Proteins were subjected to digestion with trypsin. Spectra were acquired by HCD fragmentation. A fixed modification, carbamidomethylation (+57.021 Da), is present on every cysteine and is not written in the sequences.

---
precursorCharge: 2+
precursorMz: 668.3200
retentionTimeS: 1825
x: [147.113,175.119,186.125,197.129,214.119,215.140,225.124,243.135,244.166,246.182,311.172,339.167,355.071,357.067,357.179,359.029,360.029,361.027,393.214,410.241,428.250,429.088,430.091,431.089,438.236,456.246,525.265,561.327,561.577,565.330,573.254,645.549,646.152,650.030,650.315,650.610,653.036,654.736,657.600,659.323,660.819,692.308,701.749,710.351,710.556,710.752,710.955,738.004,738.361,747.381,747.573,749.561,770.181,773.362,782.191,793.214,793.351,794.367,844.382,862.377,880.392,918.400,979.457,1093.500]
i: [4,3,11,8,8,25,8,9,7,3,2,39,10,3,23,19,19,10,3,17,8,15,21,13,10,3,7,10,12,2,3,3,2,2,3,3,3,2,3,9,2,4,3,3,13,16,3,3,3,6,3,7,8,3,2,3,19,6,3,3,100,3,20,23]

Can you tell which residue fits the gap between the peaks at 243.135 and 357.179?
Between the peaks lies a gap of 114.044, matching asparagine (N), for which the residue mass is 114.043.

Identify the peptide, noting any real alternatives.
Q(+0.98)INVSTDDSEVK
ID confidence: very strong, 99%
Close rivals: nothing close

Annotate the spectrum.
y1 = 147.11, y2 = 246.18, y6 = 692.31, y7 = 793.35, y8 = 880.39, y9 = 979.46, y10 = 1093.50, b2 = 243.14, b3 = 357.18, b4 = 456.25, y8-H2O = 862.38, b2-H2O = 225.12, b3-H2O = 339.17, b4-H2O = 438.24, b5-H2O = 525.27, a2 = 215.14, a4 = 428.25, parent-H2O²⁺ = 659.32, NV-CO internal = 186.13, NV internal = 214.12